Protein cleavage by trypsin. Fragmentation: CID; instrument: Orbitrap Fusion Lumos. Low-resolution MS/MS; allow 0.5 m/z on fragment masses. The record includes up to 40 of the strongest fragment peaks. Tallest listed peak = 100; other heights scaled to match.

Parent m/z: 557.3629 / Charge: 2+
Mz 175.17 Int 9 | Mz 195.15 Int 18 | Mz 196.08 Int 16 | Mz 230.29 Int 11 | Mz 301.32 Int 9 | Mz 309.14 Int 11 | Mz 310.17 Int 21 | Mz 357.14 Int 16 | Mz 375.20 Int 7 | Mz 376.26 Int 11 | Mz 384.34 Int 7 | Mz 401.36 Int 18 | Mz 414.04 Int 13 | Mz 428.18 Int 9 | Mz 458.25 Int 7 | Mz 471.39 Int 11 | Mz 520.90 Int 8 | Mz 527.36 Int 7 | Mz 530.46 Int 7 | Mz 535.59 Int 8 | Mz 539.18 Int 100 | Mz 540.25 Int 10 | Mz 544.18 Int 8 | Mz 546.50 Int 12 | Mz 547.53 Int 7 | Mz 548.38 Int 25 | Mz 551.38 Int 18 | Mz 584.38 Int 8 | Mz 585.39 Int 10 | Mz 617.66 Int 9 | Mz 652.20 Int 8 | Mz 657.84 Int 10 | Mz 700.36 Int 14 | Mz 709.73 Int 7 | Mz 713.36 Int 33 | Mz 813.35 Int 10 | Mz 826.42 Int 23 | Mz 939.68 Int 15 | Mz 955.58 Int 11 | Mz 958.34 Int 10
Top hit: (tmt)-ALGIELLR 0.99
Modifications: a TMT 6/10/11-plex tag on the N-terminus
Molecular formula: C48[13C]4H93N12[15N]O13
Calculated mass: 1112.7120 Da
Error: -0.7 ppm
Explained intensity: 35%
Bond coverage: 7 of 7
Neutral mass: 1112.711 Da
Peak assignments:
y1	175.17
b1	301.32
y3-NH3	384.34
y3	401.36
b2	414.04
b3	471.39
y4	530.46
parent-H2O++	548.38
b4	584.38
y6	700.36
b5	713.36
y7	813.35
b6	826.42
b7	939.68